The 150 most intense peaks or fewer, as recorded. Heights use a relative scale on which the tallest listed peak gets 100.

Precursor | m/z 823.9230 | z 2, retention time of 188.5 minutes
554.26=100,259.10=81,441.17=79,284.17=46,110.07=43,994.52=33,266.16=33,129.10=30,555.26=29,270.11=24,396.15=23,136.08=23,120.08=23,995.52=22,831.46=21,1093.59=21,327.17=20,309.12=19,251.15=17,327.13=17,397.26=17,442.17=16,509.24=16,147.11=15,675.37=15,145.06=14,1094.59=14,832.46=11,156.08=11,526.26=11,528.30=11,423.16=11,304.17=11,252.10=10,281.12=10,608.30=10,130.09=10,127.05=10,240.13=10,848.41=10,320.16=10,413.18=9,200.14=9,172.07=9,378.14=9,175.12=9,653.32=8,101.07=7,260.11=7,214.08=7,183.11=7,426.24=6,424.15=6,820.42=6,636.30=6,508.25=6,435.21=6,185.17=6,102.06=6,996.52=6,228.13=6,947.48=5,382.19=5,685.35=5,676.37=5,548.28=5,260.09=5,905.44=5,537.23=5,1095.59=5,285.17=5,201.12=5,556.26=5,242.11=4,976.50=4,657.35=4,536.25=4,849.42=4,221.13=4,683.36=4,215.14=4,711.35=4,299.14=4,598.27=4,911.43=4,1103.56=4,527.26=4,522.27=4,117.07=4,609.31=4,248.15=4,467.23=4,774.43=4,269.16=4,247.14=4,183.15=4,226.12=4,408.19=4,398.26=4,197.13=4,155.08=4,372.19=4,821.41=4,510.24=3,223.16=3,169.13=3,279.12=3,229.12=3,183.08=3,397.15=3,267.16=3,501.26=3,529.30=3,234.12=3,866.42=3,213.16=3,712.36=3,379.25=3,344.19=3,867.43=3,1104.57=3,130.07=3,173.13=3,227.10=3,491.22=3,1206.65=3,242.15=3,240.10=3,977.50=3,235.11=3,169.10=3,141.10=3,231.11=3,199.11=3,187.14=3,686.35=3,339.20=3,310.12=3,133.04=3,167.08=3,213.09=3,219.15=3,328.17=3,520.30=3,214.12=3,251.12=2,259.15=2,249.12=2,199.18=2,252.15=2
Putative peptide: [Gln->pyro-Glu]-QASGNIVYGVFMLHK, 99%
Theoretical neutral mass: 1645.8286 Da
Bond coverage: 13 of 14
Ion assignments: 101.07 is Q immonium; 110.07 is H immonium; 117.07 is int SG-CO; 120.08 is F immonium; 127.05 is int SG-H2O; 129.10 is y1-H2O; 130.09 is y1-NH3; 136.08 is Y immonium; 145.06 is int SG; 147.11 is y1; 155.08 is a2; 172.07 is int GN; 183.08 is b2; 185.17 is int IV-CO; 200.14 is int NI-CO; 213.16 is int IV; 219.15 is int VF-CO; 223.16 is int LH-CO; 228.13 is int NI; 242.11 is a3; 247.14 is int VF; 251.15 is int LH; 252.10 is b3-H2O; 252.15 is int LH iso1; 259.10 is int SGN; 266.16 is y2-H2O; 267.16 is y2-H2O iso1; 270.11 is b3; 279.12 is int FM; 284.17 is y2; 285.17 is y2 iso1; 299.14 is a4; 304.17 is int GVF; 309.12 is b4-H2O; 310.12 is b4-H2O iso1; 320.16 is int VYG; 327.13 is b4; 372.19 is int SGNI; 379.25 is y3-H2O; 382.19 is int MLH; 397.26 is y3; 398.26 is y3 iso1; 413.18 is a5; 423.16 is b5-H2O; 424.15 is b5-NH3; 435.21 is int GVFM; 441.17 is b5; 442.17 is b5 iso1; 467.23 is int YGVF; 526.26 is a6; 527.26 is a6 iso1; 528.30 is y4; 529.30 is y4 iso1; 536.25 is b6-H2O; 537.23 is b6-NH3; 554.26 is b6; 555.26 is b6 iso1; 556.26 is b6 iso2; 636.30 is b7-NH3; 653.32 is b7; 675.37 is y5; 676.37 is y5 iso1; 774.43 is y6; 831.46 is y7; 832.46 is y7 iso1; 994.52 is y8; 995.52 is y8 iso1; 996.52 is y8 iso2; 1093.59 is y9; 1094.59 is y9 iso1

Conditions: The sample was taken from Homo sapiens. Sample conditions: material: peripheral blood mononuclear cells; treatment: inflammatory stimulation plus dexamethasone; extract: nuclear proteins; method: Q Exactive LC-MS/MS. The digestion used trypsin. Fragmentation was carried out by HCD.